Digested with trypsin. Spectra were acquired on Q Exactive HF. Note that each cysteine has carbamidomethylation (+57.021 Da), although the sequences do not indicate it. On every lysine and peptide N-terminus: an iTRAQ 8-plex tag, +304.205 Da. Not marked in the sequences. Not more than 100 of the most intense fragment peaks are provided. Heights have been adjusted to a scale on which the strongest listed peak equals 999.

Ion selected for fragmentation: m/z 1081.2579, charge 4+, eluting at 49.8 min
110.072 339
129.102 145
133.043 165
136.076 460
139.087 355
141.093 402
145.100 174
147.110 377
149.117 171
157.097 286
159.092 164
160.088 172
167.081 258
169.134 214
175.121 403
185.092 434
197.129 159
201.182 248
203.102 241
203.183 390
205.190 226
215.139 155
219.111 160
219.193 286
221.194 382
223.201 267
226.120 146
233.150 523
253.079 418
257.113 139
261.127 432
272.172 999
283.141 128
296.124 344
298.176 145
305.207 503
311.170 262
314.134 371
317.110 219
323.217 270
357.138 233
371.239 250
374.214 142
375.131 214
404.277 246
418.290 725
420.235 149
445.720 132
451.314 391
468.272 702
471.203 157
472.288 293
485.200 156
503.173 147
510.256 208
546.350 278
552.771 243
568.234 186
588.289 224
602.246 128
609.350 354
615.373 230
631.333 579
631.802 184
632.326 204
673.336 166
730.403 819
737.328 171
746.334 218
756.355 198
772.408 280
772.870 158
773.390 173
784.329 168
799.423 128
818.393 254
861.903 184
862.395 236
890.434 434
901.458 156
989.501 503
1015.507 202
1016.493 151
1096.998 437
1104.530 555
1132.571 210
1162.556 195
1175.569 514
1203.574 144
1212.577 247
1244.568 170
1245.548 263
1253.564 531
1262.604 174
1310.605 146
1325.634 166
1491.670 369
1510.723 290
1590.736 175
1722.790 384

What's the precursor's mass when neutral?
M = (m/z − 1.00728) × 4 = 4321.002 Da.

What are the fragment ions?
272.172 is y2, 730.403 is b3, 468.272 is b1, 631.333 is b2, 1104.530 is b6, 1253.564 is y21²⁺, 1175.569 is b7, 989.501 is b5, 136.076 is imm. Y, 1096.998 is y18²⁺, 890.434 is b4, 175.121 is y1, 1722.790 is y14, 314.134 is int(PSE), 1491.670 is b11, 609.350 is y5, 296.124 is int(PSE-H2O), 110.072 is imm. H, 472.288 is y4, 1510.723 is y12, 772.408 is y6, 311.170 is int(PVN), 371.239 is y3, 317.110 is int(SGDG), 375.131 is int(CVD), 510.256 is int(PSEPV), 1015.507 is y8, 1162.556 is y9, 861.903 is y14²⁺, 1590.736 is b12, 1262.604 is b8, 1244.568 is b8-H2O, 1325.634 is y10, 133.043 is imm. C(cam), 471.203 is int(PVNC), 901.458 is y7, 298.176 is int(LPS)

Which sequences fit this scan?
YYVCVDASGDGVLLPSEPVNCPDGQYFNEYHTVPR, 0.99